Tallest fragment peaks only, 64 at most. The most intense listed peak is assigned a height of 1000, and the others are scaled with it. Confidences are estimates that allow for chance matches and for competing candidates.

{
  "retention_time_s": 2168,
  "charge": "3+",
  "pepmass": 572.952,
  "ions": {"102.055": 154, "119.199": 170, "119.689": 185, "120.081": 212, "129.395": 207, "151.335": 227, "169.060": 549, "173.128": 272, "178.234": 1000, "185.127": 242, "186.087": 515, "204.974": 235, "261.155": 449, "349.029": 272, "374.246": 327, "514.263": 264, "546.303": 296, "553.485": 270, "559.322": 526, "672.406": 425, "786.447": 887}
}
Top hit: GQSEEEASINLNAINK, very likely
Formula: C70H117N21O29 | Monoisotopic mass: 1715.8326 Da | Matched intensity: 53% | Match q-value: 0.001 | Precursor neutral mass: 1715.834 Da | Stretches of unproven order: G1-Q2, S3-I9, N12-A13, N15-K16
Fragment annotation: 102.055 [E immonium]; 169.060 [b2-NH3]; 185.127 [internal-AI]; 186.087 [b2]; 261.155 [y2]; 374.246 [y3]; 559.322 [y5]; 672.406 [y6]; 786.447 [y7]

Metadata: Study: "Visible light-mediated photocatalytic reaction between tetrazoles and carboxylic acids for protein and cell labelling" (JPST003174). Sample details: material: aldolase protein. The sample was digested using trypsin. For these spectra the fragmentation method was HCD.